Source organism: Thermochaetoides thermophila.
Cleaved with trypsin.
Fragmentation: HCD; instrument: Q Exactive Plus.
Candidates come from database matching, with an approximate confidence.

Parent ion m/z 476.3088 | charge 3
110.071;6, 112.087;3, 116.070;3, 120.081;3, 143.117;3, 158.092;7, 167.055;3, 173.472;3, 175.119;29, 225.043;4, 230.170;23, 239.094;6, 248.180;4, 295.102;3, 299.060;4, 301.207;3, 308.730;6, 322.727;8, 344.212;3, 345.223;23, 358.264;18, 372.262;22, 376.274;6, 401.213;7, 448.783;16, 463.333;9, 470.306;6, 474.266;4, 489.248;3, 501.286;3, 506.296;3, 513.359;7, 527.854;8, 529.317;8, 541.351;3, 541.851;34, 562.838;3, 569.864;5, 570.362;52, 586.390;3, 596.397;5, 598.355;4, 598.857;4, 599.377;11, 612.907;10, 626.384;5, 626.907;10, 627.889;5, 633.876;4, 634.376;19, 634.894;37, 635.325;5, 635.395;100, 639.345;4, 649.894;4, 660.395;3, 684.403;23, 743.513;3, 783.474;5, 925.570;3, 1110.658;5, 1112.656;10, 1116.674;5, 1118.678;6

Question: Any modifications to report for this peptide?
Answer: Yes, a TMT 6/10/11-plex tag on the N-terminus and a TMT 6/10/11-plex tag on K2.

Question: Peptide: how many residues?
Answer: Its length is 9 residues.

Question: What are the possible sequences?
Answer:
- [+229.1629]-GK[+229.1629]VPLEGIR (confidence 98%)

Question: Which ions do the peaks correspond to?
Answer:
b7²⁺	570.362
b6²⁺	541.851
y1	175.119
intact tag	230.170
y6	684.403
y3	345.223
b3²⁺	372.262
b8²⁺	626.907
b2²⁺	322.727
y1-NH3	158.092
parent-H2O³⁺	470.306
y7	783.474
y4	474.266
Imm-R-NH3	112.087
b3	743.513